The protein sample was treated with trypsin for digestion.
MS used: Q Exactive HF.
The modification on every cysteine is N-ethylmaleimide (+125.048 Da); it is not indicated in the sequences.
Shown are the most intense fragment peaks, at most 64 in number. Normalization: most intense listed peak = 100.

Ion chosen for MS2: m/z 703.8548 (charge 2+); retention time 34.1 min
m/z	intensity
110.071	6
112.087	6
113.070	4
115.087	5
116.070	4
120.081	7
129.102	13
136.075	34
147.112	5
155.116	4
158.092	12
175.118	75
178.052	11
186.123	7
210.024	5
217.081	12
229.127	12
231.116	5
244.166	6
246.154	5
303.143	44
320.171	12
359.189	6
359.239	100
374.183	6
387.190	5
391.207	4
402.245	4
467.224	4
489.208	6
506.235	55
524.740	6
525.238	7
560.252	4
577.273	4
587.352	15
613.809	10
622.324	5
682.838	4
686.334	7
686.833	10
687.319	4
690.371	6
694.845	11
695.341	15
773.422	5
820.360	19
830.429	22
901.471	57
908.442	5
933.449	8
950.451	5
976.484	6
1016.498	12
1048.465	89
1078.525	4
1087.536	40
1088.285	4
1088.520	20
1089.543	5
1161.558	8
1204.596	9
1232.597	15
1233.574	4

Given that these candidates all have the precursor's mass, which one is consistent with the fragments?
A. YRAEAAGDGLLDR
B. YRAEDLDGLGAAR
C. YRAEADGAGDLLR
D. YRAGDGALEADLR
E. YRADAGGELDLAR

E = YRADAGGELDLAR. b and y ions matched: 7 for A, 9 for B, 8 for C, 10 for D and 21 for E.

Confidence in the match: firm
Explained peaks:
ion	m/z
immonium R-17	112.087
immonium Y	136.075
y1-17	158.092
y1	175.118
y2-17	229.127
y2	246.154
b2-17	303.143
b2	320.171
y3	359.239
b3-17	374.183
b3	391.207
b9^2+	467.224
b4-17	489.208
b4	506.235
b10^2+	524.740
b10^2+ M+1	525.238
b5-17	560.252
b5	577.273
y5	587.352
y12-17^2+	613.809
y12^2+	622.324
prec-18^2+	694.845
prec-17^2+	695.341
y7	773.422
b8	820.360
y8	830.429
y9	901.471
b9	933.449
y10	1016.498
b10	1048.465
y11	1087.536
b11	1161.558
a12	1204.596
b12	1232.597